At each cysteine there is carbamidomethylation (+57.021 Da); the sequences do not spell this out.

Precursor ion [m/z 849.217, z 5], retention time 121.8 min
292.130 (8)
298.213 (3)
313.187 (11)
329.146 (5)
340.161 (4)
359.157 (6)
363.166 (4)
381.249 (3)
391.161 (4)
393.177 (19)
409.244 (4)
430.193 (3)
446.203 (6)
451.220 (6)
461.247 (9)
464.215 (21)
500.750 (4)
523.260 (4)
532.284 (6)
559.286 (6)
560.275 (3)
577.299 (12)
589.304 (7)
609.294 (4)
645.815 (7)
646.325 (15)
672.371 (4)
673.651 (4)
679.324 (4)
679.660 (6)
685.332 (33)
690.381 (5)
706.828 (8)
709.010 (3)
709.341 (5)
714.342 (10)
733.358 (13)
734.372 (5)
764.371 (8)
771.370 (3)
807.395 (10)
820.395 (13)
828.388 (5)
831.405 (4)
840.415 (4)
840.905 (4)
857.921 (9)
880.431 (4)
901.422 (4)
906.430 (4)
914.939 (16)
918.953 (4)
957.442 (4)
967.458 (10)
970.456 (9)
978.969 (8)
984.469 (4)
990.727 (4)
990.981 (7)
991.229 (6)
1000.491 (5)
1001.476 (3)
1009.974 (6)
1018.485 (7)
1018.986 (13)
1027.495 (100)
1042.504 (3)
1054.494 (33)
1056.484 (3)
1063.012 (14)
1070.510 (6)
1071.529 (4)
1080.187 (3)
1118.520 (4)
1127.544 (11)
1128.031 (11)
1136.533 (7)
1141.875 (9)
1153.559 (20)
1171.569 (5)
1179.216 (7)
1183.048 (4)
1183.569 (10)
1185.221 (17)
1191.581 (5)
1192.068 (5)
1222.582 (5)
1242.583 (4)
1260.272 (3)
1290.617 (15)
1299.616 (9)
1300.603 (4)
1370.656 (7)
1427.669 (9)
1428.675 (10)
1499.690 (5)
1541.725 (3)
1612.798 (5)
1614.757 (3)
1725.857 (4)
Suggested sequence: TYQALLEGEEERLNLTQEAPQNTSVHHVSFSSGGASAQR - 99%
Calculated monoisotopic mass: 4241.0374 Da
Intensity explained: 69%
Protein: Lamin-1 (lmn-1, Q21443)
Labelled peaks:
mz,ion
292.13,int. YQ
298.21,int. ALL
313.19,int. QAL
329.15,int. QEA
340.16,int. PQN
359.16,int. TQE
363.17,int. YQA
393.18,b3
430.19,int. TQEA
446.20,b4-H2O
461.25,y4
464.22,b4
532.28,y5
559.29,b5-H2O
560.28,b5-NH3
577.30,b5
589.30,y6
645.82,y13++
646.33,y7
672.37,b6-H2O
685.33,y20+++
690.38,b6
709.01,y21+++
709.34,y21+++ iso1
714.34,y14++
733.36,y8
807.40,y16++
820.40,y9
828.39,y24+++
857.92,y17++
906.43,y18-NH3++
914.94,y18++
967.46,y10
970.46,y19-NH3++
978.97,y19++
1018.49,y20-H2O++
1018.99,y20-NH3++
1027.50,y20++
1054.49,y11
1063.01,y21++
1118.52,y22-H2O++
1127.54,y22++
1136.53,y12-NH3
1141.88,y32+++
1153.56,y12
1183.05,y23-NH3++
1222.58,y34+++
1260.27,y35+++
1290.62,y13
1427.67,y14
1428.68,y14 iso1

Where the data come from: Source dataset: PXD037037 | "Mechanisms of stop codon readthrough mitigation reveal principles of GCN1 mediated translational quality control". Organisms in this study: Caenorhabditis elegans and Homo sapiens. Proteolytic enzyme: trypsin. How were the spectra acquired? On Q Exactive HF, using HCD.